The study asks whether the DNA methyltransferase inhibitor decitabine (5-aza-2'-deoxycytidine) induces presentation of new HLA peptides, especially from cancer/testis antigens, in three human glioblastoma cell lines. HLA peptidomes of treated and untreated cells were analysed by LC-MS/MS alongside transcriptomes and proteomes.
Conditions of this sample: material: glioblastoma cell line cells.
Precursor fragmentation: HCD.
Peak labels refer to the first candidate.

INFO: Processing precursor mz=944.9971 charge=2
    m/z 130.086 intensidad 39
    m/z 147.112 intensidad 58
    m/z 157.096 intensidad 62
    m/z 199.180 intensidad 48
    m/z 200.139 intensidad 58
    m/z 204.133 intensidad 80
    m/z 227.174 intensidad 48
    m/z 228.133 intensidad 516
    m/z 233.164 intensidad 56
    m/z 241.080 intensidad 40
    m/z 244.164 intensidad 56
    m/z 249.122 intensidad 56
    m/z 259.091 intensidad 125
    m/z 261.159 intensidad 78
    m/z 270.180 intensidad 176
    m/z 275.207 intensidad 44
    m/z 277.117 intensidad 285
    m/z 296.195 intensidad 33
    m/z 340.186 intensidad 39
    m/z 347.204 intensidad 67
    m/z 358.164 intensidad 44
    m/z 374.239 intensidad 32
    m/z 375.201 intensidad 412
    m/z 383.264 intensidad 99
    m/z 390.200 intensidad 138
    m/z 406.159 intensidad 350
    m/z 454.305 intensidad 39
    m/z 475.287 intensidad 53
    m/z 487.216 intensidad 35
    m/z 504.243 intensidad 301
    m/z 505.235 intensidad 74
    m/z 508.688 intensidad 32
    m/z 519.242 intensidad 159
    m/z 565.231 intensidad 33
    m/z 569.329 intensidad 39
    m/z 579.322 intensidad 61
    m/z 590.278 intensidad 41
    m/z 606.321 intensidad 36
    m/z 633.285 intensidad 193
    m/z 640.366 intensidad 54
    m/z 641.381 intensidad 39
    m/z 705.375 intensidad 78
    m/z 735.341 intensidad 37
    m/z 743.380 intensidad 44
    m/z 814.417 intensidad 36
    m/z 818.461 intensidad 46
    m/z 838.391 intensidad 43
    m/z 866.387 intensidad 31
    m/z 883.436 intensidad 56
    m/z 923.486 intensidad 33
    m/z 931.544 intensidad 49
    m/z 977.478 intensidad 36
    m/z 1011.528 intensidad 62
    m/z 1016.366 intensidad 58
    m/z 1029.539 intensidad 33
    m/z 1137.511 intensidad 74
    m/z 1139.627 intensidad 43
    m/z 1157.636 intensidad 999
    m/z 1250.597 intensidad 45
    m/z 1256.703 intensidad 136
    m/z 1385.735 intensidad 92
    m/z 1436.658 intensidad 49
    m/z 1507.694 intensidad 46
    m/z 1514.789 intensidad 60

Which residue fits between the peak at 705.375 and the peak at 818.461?
Observed difference: 113.086. Matching residue: leucine or isoleucine (L/I). Residue mass: 113.084.

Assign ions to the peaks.
  147.112 y1 +K
  275.207 y2 +K
  475.287 y4 +AE
  705.375 y6 +TE
  818.461 y7 +L
  931.544 y8 +L
  1157.636 y10 +PE
  579.322 y10++
  1256.703 y11 +V
  1385.735 y12 +E
  1514.789 y13 +E
  228.133 b2 +[+43.0058]-AL
  375.201 b3 +F
  504.243 b4 +E
  633.285 b5 +E
  130.086 y1-NH3
  1139.627 y10-H2O
  200.139 a2
  347.204 a3
  199.180 int. LL-CO
  227.174 int. LL
  233.164 int. LF-CO
  241.080 int. EE-H2O
  249.122 int. FE-CO
  259.091 int. EE
  261.159 int. LF
  277.117 int. FE
  340.186 int. PEL
  390.200 int. LFE
  406.159 int. FEE
  519.242 int. LFEE

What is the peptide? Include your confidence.
[+43.0058]-ALFEEVPELLTEAEKK
Match confidence: secure

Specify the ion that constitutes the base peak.
The ion y10 gives the peak at m/z 1157.636; it corresponds to the last 10 residues (PELLTEAEKK), charge 1+.